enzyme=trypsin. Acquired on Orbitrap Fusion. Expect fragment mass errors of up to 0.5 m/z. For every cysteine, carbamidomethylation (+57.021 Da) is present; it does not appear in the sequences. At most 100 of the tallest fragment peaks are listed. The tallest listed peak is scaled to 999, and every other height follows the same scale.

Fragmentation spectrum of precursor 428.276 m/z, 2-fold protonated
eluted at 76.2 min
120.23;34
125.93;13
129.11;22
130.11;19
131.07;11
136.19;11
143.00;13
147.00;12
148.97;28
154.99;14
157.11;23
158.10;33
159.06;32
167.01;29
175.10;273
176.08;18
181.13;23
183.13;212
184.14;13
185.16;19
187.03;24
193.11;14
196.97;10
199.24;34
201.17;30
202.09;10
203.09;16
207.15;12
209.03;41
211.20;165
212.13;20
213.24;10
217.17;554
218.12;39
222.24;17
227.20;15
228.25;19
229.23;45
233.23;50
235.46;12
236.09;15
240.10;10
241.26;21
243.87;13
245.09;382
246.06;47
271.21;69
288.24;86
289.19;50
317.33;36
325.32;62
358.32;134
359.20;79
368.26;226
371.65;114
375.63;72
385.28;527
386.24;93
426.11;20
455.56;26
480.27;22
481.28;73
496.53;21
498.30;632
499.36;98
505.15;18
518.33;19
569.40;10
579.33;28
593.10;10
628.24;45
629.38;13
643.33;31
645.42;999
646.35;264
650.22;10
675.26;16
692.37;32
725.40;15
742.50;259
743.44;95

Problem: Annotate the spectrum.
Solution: 175.10 = y1 | 288.24 = y2 | 385.28 = y3 | 498.30 = y4 | 645.42 = y5 | 742.50 = y6 | 371.65 = y6 2+ | 211.20 = b2 | 358.32 = b3 | 157.11 = y1-H2O | 158.10 = y1-NH3 | 271.21 = y2-NH3 | 368.26 = y3-NH3 | 481.28 = y4-NH3 | 183.13 = a2 | 120.23 = imm. F | 386.24 = y3 isotope | 499.36 = y4 isotope | 646.35 = y5 isotope | 743.44 = y6 isotope

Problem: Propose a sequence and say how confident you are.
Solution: LPFLPIR (almost certain)

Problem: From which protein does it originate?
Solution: Coa-transferase (Alpha subunit) (MSMEI_5841, I7GFY8), residues 116 to 122.